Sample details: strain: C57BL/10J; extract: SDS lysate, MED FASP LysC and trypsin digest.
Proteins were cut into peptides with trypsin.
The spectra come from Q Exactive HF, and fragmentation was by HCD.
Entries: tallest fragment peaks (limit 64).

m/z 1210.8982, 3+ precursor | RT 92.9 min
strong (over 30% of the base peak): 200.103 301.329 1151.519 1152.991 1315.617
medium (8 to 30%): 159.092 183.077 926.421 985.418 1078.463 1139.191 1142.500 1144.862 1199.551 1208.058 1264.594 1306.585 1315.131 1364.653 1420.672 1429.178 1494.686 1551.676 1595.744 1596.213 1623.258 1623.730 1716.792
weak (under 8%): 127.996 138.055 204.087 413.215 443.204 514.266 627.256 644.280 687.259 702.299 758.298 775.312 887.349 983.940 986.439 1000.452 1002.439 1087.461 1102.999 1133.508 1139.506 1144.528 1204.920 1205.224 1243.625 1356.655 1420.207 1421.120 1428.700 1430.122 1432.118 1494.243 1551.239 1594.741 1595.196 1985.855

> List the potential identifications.
AQWGSNMQVTLIPTHDSEVMREWYQETHEK, very high

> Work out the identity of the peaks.
* 159.092 = immonium W
* 183.077 = b2-NH3
* 200.103 = b2
* 413.215 = y3
* 443.204 = b4
* 514.266 = y4
* 627.256 = b6-NH3
* 644.280 = b6
* 758.298 = b7-NH3
* 775.312 = b7
* 926.421 = y14²⁺
* 983.940 = y15²⁺
* 985.418 = b9-NH3
* 1002.439 = b9
* 1102.999 = y17²⁺
* 1142.500 = y18-H2O²⁺
* 1144.528 = y28³⁺
* 1144.862 = y28³⁺ 13C
* 1151.519 = y18²⁺
* 1199.551 = b11-NH3
* 1205.224 = p-NH3³⁺
* 1208.058 = y19²⁺
* 1264.594 = y20²⁺
* 1306.585 = y21-NH3²⁺
* 1315.131 = y21²⁺
* 1364.653 = y22²⁺
* 1428.700 = y23²⁺
* 1494.686 = b25²⁺
* 1551.239 = y25²⁺
* 1594.741 = y26²⁺
* 1623.258 = y27²⁺